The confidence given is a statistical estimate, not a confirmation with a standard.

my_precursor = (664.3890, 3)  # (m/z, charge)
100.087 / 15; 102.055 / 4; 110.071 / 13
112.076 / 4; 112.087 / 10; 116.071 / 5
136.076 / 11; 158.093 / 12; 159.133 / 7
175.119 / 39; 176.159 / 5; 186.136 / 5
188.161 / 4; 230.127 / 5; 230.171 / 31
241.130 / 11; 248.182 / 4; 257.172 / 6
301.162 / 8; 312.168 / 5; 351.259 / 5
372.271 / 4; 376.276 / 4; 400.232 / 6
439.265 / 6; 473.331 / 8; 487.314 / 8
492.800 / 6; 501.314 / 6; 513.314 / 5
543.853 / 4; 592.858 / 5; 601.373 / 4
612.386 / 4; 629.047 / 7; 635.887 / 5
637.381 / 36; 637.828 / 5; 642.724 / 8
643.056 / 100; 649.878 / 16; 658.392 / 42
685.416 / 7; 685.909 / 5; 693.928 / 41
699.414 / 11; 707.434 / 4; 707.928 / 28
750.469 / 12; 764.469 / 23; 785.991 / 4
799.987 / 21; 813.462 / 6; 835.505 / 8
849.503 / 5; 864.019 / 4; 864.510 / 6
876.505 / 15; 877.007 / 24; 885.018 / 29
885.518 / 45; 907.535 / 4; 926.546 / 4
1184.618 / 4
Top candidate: (tmt)-K(tmt)REELSNVLAAM(ox)R (0.99)
PTMs: a TMT 6/10/11-plex tag on the N-terminus, a TMT 6/10/11-plex tag on K1 and oxidation on M12
Monoisotopic mass: 1990.1399 Da
Share of listed intensity explained: 49%
Cleavages seen: 9 of 12
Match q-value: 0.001
Source protein: Large ribosomal subunit protein eL36 (Rpl36, P47964)
Neutral mass: 1990.145 Da
Stretches of unproven order: K1-R2, L5-S6
Fragment matches: 175.12 is y_1 | 372.27 is b_2++ | 501.31 is b_4++ | 601.37 is b_6++ | 658.39 is b_7++ | 707.93 is b_8++ | 764.47 is b_9++ | 799.99 is b_10++ | 835.51 is b_11++ | 158.09 is y_1-NH3 | 400.23 is y_4-CH4SO | 513.31 is y_5-CH4SO | 612.39 is y_6-CH4SO | 813.46 is y_8-CH4SO | 926.55 is y_9-CH4SO | 492.80 is b_4-NH3++ | 592.86 is b_6-NH3++ | 649.88 is b_7-NH3++ | 699.41 is b_8-NH3++ | 643.06 is p-CH4SO+++ | 102.06 is immonium E | 112.09 is immonium R-NH3 | 230.17 is whole tag

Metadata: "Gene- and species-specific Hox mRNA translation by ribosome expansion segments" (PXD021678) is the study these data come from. Material from Mus musculus was analysed. Recorded for this sample: strain: C3H/10T1/2; material: cell lysate; extract: 4xS1m aptamer RNA pulldown, RNase A eluate. The digestion used trypsin. Fragmentation was carried out by HCD, with LTQ Orbitrap Elite as the instrument.